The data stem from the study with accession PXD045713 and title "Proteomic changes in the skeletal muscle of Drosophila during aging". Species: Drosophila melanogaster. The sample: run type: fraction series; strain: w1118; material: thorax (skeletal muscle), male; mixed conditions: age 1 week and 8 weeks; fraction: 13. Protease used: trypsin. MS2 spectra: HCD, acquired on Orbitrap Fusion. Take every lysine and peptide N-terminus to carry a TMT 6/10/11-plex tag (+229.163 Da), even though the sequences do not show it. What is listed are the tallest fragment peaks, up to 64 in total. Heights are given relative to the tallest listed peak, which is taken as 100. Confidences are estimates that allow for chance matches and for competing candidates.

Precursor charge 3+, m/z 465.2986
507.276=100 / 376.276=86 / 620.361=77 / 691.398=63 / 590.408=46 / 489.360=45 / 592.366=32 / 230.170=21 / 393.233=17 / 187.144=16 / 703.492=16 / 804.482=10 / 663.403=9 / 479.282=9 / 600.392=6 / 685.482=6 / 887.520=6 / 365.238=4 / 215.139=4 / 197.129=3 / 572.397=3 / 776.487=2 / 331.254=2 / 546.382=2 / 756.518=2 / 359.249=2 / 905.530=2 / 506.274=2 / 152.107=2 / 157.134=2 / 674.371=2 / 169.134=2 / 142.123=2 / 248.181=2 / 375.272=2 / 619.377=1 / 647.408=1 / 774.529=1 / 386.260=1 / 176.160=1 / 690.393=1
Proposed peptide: YNLALTIK
Estimated confidence: confident, 99%
Other possibilities: none
PTMs: only the fixed ones
Elemental formula: C60[13C]8H114N12[15N]2O16
Calculated mass: 1392.8746 Da
Bonds covered: 7 of 7
Residues whose order the peaks leave open: none
Explained peaks: {"187.144": "internal-LT-28", "197.129": "internal-LT-18", "215.139": "internal-LT", "230.170": "intact tag", "359.249": "y1-17", "365.238": "a1", "376.276": "y1", "393.233": "b1", "479.282": "a2", "489.360": "y2", "507.276": "b2", "572.397": "y3-18", "590.408": "y3", "592.366": "a3", "620.361": "b3", "663.403": "a4", "674.371": "b4-17", "685.482": "y4-18", "691.398": "b4", "703.492": "y4", "756.518": "y5-18", "774.529": "y5", "776.487": "a5", "804.482": "b5", "887.520": "b6-18", "905.530": "b6"}